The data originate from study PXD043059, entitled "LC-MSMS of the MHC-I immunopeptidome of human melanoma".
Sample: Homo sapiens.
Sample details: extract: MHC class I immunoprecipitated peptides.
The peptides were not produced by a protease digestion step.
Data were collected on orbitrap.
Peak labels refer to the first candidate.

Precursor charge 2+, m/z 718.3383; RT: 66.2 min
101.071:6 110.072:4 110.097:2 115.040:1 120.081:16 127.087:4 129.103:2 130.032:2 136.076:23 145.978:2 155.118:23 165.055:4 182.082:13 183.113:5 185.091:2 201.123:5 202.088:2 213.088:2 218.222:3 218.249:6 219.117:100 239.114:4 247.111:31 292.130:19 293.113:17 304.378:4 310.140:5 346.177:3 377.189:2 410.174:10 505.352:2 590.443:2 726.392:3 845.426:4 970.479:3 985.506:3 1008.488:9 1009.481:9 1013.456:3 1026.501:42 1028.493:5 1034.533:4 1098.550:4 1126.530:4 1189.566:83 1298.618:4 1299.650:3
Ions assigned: 182.082 is y(1); 310.140 is y(2); 726.392 is y(5); 1026.501 is y(8); 1189.566 is y(9); 247.111 is b(2); 410.174 is b(3); 1013.456 is b(8); 1126.530 is b(9); 292.130 is y(2)-H2O; 293.113 is y(2)-NH3; 1008.488 is y(8)-H2O; 1009.481 is y(8)-NH3; 183.113 is b(2)-CH4SO; 346.177 is b(3)-CH4SO; 219.117 is a(2); 101.071 is Q immonium; 120.081 is F immonium; 136.076 is Y immonium
Candidate peptides:
1. M[Oxidation]VYGNERFIQY (prob. 0.99)
Modified residues: oxidation on M1; Chemical formula: C65H94N16O19S; Theoretical neutral mass: 1434.6602 Da; Precursor error: +1.3 ppm; Backbone bonds with an ion: 6 of 10; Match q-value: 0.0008; Protein: Phosphatidylinositol-binding clathrin assembly protein (PICALM, Q13492); Residues: 86-96; Residues whose order the peaks leave open: M1-V2, G4-E6, R7-F8